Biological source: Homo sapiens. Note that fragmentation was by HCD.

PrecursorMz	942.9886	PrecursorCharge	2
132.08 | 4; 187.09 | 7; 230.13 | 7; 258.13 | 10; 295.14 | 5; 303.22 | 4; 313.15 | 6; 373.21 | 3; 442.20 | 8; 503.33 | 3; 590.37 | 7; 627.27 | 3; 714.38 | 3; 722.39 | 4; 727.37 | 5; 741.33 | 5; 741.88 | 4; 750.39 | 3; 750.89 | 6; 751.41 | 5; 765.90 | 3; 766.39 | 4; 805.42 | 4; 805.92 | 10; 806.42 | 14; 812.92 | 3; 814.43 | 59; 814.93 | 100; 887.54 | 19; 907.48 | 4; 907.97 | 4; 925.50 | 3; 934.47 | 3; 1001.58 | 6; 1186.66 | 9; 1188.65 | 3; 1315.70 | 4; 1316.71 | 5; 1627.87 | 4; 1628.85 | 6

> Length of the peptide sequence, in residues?
17 residues.

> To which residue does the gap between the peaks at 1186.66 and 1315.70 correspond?
It works out to 129.04, which fits glutamate (E) (residue mass 129.04).

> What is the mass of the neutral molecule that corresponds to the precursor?
1883.963 Da [(m/z − 1.00728) × 2].

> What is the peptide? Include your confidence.
AWPSQEGQNPSLSSIRK
Match probability: 99%

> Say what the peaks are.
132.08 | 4 ?; 187.09 | 7 ?; 230.13 | 7 a2; 258.13 | 10 b2; 295.14 | 5 internal PSQ-H2O; 303.22 | 4 y2; 313.15 | 6 internal PSQ; 373.21 | 3 ?; 442.20 | 8 internal PSQE; 503.33 | 3 y4; 590.37 | 7 y5; 627.27 | 3 internal PSQEGQ; 714.38 | 3 ?; 722.39 | 4 y13^2; 727.37 | 5 ?; 741.33 | 5 ?; 741.88 | 4 ?; 750.39 | 3 ?; 750.89 | 6 ?; 751.41 | 5 ?; 765.90 | 3 y14^2; 766.39 | 4 ?; 805.42 | 4 y15-H2O^2; 805.92 | 10 y15-NH3^2; 806.42 | 14 y15-NH3^2+i; 812.92 | 3 ?; 814.43 | 59 y15^2; 814.93 | 100 y15^2+i; 887.54 | 19 y8; 907.48 | 4 y16^2; 907.97 | 4 ?; 925.50 | 3 ?; 934.47 | 3 parent-NH3^2; 1001.58 | 6 y9; 1186.66 | 9 y11; 1188.65 | 3 ?; 1315.70 | 4 y12; 1316.71 | 5 y12+i; 1627.87 | 4 ?; 1628.85 | 6 ?

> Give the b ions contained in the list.
b2.

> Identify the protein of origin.
Carbamoyl-phosphate synthase [ammonia], mitochondrial (CPS1, P31327), residues 1409 to 1425.

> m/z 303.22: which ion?
The peak at m/z 303.22 is the ion y2, which here means the last 2 residues (RK), charge 1+.